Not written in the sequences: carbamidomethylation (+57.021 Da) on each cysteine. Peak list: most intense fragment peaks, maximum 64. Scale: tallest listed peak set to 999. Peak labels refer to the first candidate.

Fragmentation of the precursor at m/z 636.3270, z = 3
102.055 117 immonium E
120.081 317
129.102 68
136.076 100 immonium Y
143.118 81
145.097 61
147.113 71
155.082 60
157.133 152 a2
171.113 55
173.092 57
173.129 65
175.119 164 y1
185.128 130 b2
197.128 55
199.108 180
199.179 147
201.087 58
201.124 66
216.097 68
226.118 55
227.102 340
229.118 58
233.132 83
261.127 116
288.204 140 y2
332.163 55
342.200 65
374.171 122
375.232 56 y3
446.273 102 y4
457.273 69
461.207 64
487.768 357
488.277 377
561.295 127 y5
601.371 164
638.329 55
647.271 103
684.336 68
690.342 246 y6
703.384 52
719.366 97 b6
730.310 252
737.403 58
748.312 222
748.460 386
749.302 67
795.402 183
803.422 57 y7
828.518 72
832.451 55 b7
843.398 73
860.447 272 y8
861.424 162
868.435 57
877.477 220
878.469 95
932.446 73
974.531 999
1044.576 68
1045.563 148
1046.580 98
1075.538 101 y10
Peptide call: ALEEYLISQGLEDASLR
Chance of being right: 99%
Also possible: none found
Mods: none; Calculated monoisotopic mass: 1905.9684 Da; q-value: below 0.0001; Observed mass: 1905.959 Da
Further peaks fit a co-eluting peptide: M[Oxidation]LAEGETLAPEFLAEIR, 3+, precursor 635.99. Ions: b2 at 261.127; b3 at 332.163; b4 at 461.207; y5 at 601.371; b6 at 647.271; y7 at 877.477; y8 at 974.531; y9 at 1045.563

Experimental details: Protease: trypsin. Mass spectrometer: Orbitrap Exploris 480. Fragmentation method: HCD.